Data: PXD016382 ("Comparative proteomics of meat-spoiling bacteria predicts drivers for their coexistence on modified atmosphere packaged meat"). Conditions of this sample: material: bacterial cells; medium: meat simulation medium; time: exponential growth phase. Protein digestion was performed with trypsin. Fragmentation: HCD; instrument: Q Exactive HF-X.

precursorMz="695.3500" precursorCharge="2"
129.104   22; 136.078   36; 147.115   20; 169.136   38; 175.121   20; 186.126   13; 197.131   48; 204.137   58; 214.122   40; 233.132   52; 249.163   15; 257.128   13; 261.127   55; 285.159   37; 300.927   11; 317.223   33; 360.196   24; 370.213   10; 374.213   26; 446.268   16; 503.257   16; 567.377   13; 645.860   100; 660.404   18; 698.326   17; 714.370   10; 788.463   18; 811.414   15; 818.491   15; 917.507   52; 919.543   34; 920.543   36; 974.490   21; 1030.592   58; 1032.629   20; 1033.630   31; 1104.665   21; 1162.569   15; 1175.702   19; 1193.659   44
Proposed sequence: AGVSTYLSGEMFK (prob. 90%)
Modifications: none | Formula: C62H96N14O20S | Monoisotopic mass: 1388.6646 Da | Explained intensity: 8% | Bond coverage: 3 of 12 | From protein: ATP-dependent RecD2 DNA helicase (recD2, A0A1D2LFR3) | Location: 97-109 | Species: Brochothrix thermosphacta | Order not shown by the fragments: A1-Y6, S8-F12
Annotation:
129.104   22 (?); 136.078   36 (Y immonium); 147.115   20 (y1); 169.136   38 (?); 175.121   20 (?); 186.126   13 (?); 197.131   48 (?); 204.137   58 (?); 214.122   40 (?); 233.132   52 (?); 249.163   15 (?); 257.128   13 (?); 261.127   55 (?); 285.159   37 (?); 300.927   11 (?); 317.223   33 (?); 360.196   24 (?); 370.213   10 (?); 374.213   26 (?); 446.268   16 (?); 503.257   16 (?); 567.377   13 (?); 645.860   100 (?); 660.404   18 (?); 698.326   17 (y6); 714.370   10 (?); 788.463   18 (?); 811.414   15 (y7); 818.491   15 (?); 917.507   52 (?); 919.543   34 (?); 920.543   36 (?); 974.490   21 (?); 1030.592   58 (?); 1032.629   20 (?); 1033.630   31 (?); 1104.665   21 (?); 1162.569   15 (?); 1175.702   19 (?); 1193.659   44 (?)